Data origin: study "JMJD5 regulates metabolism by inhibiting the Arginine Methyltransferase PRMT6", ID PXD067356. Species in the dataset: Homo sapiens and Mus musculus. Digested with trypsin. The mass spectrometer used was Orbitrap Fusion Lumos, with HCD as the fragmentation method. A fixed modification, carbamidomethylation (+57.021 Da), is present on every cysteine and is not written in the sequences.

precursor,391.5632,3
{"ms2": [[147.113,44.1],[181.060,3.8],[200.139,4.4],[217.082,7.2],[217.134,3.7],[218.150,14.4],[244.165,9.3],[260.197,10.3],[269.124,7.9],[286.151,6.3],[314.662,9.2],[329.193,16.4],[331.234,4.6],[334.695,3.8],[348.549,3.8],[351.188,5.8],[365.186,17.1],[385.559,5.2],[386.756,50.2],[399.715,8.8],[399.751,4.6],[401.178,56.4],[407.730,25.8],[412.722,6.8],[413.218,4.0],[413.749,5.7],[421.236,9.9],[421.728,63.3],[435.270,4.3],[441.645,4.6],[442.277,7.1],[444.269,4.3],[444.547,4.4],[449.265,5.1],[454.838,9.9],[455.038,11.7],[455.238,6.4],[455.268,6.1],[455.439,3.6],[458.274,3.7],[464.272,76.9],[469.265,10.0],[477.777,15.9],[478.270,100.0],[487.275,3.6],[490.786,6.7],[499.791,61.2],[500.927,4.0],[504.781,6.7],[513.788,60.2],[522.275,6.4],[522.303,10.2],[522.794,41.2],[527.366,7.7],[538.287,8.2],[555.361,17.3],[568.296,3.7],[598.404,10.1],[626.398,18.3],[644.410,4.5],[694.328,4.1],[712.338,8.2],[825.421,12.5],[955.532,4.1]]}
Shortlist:
- ERDARTLLAK 99%
PTMs: none; Formula: C49H89N17O16; Cleavages seen: 8 of 9; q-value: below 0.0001; From protein: Nucleolin (NCL, P19338); Location: 389-398; Precursor neutral mass: 1171.668 Da; Stretches of unproven order: A4-R5
Identified fragments:
147.113,y1
218.150,y2
331.234,y3
386.756,y7(2+)
444.269,y8(2+)
348.549,y9(3+)
286.151,b2
401.178,b3
314.662,b5(2+)
365.186,b6(2+)
421.728,b7(2+)
955.532,b8
478.270,b8(2+)
513.788,b9(2+)
200.139,y2-H2O
269.124,b2-NH3
712.338,b6-NH3
825.421,b7-NH3
412.722,b7-H2O(2+)
413.218,b7-NH3(2+)
469.265,b8-H2O(2+)
504.781,b9-H2O(2+)
385.559,parent-H2O(3+)
329.193,int ART
442.277,int ARTL